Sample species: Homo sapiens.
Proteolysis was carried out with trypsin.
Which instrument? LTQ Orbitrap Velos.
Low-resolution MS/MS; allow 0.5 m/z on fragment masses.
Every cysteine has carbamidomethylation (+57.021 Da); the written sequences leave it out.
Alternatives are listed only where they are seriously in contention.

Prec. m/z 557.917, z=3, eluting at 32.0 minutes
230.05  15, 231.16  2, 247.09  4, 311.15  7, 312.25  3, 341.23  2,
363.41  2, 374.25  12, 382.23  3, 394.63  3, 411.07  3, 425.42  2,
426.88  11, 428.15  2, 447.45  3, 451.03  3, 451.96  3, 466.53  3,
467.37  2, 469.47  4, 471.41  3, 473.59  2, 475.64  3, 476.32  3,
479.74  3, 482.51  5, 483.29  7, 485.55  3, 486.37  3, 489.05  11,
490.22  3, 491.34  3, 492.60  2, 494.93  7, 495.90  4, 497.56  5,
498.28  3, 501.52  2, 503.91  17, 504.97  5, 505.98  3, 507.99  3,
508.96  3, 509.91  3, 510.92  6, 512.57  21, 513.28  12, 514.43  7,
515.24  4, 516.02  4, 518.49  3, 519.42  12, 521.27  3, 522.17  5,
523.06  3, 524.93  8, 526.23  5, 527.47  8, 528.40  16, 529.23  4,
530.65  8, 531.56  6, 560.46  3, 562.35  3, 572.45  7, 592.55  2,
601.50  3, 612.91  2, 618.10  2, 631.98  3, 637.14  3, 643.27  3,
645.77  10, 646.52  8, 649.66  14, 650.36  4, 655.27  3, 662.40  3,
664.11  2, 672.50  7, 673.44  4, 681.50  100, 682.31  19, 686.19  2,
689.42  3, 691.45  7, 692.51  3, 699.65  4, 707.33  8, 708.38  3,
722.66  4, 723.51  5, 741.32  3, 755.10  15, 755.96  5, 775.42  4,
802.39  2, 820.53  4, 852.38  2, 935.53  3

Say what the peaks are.
- y3 +AQR, 374.25
- y4 +D, 489.05
- y6 +M(+15.99)A, 707.33
- y8 +DL, 935.53
- y11^2 +FAH, 645.77
- y12^2 +A, 681.50
- y13^2 +M(+15.99), 755.10
- y13^3, 503.91
- b2 +YM(+15.99), 311.15
- b7, 852.38
- b7^2, 426.88
- b11^2, 649.66
- y4 M+1, 490.22
- y6 M+1, 708.38

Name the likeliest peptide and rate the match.
YM(+15.99)AFAHDLM(+15.99)ADAQR
Reliability: 0.99

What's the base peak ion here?
Identity of m/z 681.50: y12^2 - the last 12 residues (AFAHDLMADAQR), charge 2+.

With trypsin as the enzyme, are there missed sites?
Count: 0.

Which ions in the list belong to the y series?
y3, y4, y6, y8, y11, y12 and y13.